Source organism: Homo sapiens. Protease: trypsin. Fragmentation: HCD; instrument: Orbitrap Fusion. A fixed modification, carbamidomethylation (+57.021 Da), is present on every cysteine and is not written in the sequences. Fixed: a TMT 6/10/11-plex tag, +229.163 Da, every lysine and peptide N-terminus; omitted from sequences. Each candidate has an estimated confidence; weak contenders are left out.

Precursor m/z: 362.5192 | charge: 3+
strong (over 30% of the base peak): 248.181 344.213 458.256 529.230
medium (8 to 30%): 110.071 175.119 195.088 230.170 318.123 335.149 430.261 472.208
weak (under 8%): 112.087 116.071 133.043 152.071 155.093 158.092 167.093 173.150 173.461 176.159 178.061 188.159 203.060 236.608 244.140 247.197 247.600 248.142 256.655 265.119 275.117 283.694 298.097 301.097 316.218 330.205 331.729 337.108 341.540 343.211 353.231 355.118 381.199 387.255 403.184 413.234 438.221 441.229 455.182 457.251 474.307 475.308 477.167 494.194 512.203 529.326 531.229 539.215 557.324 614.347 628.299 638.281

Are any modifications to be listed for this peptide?
Negative.

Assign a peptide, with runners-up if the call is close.
NNVGHCR, probability 0.99

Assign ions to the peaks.
110.071 is Imm-H, 112.087 is Imm-R-NH3, 133.043 is Imm-C(cam), 158.092 is y1-NH3+, 167.093 is int(GH-CO), 175.119 is y1+, 195.088 is int(GH), 230.170 is intact tag, 236.608 is y3++, 265.119 is y4++, 298.097 is int(HC), 316.218 is a1+, 318.123 is y2-NH3+, 335.149 is y2+, 344.213 is b1+, 355.118 is int(GHC), 430.261 is a2+, 441.229 is b2-NH3+, 455.182 is y3-NH3+, 458.256 is b2+, 472.208 is y3+, 512.203 is y4-NH3+, 529.230 is y4+, 529.326 is a3+, 557.324 is b3+, 614.347 is b4+, 628.299 is y5+

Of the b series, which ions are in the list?
b1, b2, b3 and b4.